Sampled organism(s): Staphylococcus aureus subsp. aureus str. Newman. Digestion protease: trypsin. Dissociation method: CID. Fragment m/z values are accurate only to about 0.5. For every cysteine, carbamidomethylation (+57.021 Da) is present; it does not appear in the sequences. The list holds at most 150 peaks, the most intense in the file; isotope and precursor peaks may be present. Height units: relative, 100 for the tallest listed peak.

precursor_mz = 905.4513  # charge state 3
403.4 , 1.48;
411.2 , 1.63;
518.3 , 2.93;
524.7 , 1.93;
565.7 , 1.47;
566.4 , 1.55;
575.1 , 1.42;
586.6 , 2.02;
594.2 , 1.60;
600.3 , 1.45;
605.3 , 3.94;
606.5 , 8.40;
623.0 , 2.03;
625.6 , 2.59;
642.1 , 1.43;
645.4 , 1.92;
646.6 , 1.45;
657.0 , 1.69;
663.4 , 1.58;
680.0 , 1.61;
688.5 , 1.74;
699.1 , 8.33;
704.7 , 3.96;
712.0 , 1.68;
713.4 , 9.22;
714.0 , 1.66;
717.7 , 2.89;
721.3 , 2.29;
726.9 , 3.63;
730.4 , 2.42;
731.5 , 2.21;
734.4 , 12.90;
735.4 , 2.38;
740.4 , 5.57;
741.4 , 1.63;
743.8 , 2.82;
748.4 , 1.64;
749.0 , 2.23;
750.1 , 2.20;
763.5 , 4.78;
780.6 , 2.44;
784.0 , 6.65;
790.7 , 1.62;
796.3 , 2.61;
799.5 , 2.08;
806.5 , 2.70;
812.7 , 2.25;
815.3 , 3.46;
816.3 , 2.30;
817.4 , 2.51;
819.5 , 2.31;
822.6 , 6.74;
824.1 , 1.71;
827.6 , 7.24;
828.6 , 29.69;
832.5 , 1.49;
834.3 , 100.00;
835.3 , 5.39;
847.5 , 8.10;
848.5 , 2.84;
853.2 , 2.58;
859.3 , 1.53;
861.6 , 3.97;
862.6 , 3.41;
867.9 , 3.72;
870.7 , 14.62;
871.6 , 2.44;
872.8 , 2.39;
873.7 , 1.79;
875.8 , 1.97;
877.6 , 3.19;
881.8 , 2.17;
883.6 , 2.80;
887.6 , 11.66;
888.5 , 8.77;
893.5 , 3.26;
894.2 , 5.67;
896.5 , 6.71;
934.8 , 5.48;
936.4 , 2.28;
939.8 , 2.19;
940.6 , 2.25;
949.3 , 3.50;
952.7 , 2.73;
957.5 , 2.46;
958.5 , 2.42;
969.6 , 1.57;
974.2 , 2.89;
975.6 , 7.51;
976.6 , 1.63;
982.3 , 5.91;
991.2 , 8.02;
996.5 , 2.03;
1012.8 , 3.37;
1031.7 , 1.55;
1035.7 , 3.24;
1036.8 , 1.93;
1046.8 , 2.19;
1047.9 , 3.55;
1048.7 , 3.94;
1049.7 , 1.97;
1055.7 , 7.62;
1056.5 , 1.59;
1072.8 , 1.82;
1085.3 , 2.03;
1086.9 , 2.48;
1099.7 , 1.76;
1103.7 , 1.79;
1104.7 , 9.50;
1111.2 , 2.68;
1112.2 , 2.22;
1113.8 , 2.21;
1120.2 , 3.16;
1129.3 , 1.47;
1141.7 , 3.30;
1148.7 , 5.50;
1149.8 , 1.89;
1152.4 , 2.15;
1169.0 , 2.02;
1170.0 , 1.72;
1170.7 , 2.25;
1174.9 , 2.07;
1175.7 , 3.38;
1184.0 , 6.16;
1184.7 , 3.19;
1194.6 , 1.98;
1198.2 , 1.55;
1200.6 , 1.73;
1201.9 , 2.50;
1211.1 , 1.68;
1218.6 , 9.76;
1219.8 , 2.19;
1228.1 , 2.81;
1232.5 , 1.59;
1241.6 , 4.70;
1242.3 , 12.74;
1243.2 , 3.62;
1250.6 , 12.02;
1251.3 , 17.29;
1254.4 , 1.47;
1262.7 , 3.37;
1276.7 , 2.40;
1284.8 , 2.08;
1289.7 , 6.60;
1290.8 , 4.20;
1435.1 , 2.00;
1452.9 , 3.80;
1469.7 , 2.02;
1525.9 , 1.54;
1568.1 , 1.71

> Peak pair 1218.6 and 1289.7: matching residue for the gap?
The peaks are 71.1 apart, matching alanine (A) with residue mass 71.0.

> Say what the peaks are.
605.3 (y5+), 734.4 (y6+), 847.5 (y7+), 975.6 (y8+), 1104.7 (y9+), 1218.6 (y10+), 1289.7 (y11+), 726.9 (y12++), 784.0 (y13++), 1250.6 (y21++), 834.3 (y21+++), 822.6 (b7+), 1035.7 (b9+), 1148.7 (b10+), 1262.7 (b11+), 713.4 (b12++), 749.0 (b13++), 870.7 (b15++), 991.2 (b17++), 1055.7 (b18++), 1120.2 (b19++), 735.4 (y6+ iso1), 848.5 (y7+ iso1), 976.6 (y8+ iso1), 1036.8 (b9+ iso1), 1149.8 (b10+ iso1), 1219.8 (y10+ iso1), 1290.8 (y11+ iso1)

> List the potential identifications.
LTPPRQENVLNYANEQLEEQNSK (0.99)

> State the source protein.
Phage cI-like repressor (NWMN_1921, A0A0H3KDZ7), residues 84 to 106.

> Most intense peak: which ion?
The peak at m/z 834.3 belongs to y21+++, i.e. the last 21 residues (PPRQENVLNYANEQLEEQNSK), charge 3+.

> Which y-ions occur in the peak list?
y5, y6, y7, y8, y9, y10, y11, y12, y13 and y21.